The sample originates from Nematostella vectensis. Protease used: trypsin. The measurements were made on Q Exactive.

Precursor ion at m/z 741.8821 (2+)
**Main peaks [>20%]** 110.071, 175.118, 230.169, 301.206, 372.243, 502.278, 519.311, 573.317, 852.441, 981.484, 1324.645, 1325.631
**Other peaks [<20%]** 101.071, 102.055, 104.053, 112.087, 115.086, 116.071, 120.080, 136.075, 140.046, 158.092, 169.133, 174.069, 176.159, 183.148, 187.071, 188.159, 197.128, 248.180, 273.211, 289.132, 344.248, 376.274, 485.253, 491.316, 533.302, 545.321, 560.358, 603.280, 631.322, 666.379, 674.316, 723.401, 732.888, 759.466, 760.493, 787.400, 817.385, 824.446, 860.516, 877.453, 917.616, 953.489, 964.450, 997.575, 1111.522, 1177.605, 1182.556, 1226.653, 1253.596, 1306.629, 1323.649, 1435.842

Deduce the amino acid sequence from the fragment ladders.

Taking the precursor at m/z 741.8821 with its charge of 2+, we get a neutral mass of 1481.750 Da.

Series: y; read from: C-terminus; start: water plus a proton (19.018):
y1 175.118: +156.100 = R
y? 502.278: +327.160 = a gap, not read here
y? 631.322: +129.044 = E
y? 817.385: +186.063 = a gap, perhaps W, or A + D, or E + G
y? 964.450: +147.065 = F
y? 1111.522: +147.072 = F
y? 1182.556: +71.034 = A
Delta (MH+ - last y): 300.20 = A with the terminal +229.16

Beginning at a proton (1.007), read the b ions from the N-terminus:
b1 301.206: +300.199 = A with the terminal +229.16
b2 372.243: +71.037 = A
b3 519.311: +147.068 = F
b4 666.379: +147.068 = F
b5 723.401: +57.022 = G
b6 852.441: +129.040 = E
b7 981.484: +129.043 = E
b9 1177.605: +196.121 = a gap, perhaps P + V
Difference between MH+ less water and the last b ion: 287.14 = a gap, perhaps M + R, or T + W

Joining the ladders at b 1177.605 and y 175.118: 131.04 = M

From these steps alone: [+229.1629]-AAFFGEE(196.121 Da)MR.

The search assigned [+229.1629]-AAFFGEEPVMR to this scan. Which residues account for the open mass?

196.121: PV, 196.121 by calculation
Peptide mass: 1481.754 Da (calculated).

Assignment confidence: almost certain
Marked peaks:
y1	175.118
y4	502.278
y5	631.322
y7	817.385
y8	964.450
y9	1111.522
y10	1182.556
b1	301.206
b2	372.243
b3	519.311
b4	666.379
b5	723.401
b6	852.441
b7	981.484
b9	1177.605
y1-NH3	158.092
y2-NH3	289.132
y4-NH3	485.253
a1	273.211
a2	344.248
a3	491.316
a6	824.446
a7	953.489
int(PV-CO)	169.133
int(GE)	187.071
int(PV)	197.128
imm(E)	102.055
imm(M)	104.053
imm(R-NH3)	112.087
imm(F)	120.080
whole tag	230.169